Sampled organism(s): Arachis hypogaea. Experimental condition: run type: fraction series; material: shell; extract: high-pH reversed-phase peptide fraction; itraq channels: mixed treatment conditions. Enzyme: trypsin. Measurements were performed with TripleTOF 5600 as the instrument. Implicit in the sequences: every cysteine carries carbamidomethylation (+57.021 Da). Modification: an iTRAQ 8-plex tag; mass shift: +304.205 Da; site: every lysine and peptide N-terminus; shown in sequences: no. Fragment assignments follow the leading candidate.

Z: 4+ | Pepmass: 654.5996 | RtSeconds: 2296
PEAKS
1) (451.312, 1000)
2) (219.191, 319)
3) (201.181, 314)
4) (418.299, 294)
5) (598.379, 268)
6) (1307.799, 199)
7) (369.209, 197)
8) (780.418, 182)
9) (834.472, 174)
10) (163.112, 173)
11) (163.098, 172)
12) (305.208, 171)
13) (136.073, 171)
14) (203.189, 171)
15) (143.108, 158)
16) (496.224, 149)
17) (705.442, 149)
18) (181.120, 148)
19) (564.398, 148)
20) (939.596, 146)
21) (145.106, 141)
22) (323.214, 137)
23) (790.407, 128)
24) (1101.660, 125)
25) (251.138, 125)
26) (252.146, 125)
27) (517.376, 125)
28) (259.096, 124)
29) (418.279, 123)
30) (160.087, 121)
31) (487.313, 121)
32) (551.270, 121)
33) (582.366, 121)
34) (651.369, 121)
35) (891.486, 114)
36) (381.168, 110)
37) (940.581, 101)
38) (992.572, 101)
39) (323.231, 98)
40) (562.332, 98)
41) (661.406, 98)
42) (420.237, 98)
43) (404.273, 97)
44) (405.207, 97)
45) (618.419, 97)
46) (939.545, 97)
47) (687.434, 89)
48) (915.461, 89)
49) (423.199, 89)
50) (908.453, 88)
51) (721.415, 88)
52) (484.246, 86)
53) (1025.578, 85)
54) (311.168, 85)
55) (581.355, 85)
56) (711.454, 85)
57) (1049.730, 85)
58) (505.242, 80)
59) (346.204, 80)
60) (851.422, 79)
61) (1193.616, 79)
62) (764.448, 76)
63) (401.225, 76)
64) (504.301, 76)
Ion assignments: {"451.312": "y1", "564.398": "y2", "418.279": "y5++", "891.486": "y15++", "418.299": "b1", "618.419": "b3", "705.442": "b4", "834.472": "b5", "992.572": "b7", "1193.616": "b9", "487.313": "b2-H2O", "687.434": "b4-H2O", "369.209": "internal-PASI"}
Top candidate: ISLSEGTSNFGQASPASILK 90%
Mods: only the fixed ones
Elemental formula: C101[13C]14H191N29[15N]2O37
Calculated mass: 2614.4428 Da
Precursor mass error: -28.1 ppm
Intensity explained: 29%
Backbone bonds with an ion: 9 of 19
Source protein: Agenet domain-containing protein (Ahy_B05g078990, A0A444Z8R7)
Residues: 1424-1443
Measured neutral mass: 2614.369 Da
Order taken from the database: S2-L3, G6-T7, S8-N9, F10-P15, A16-I18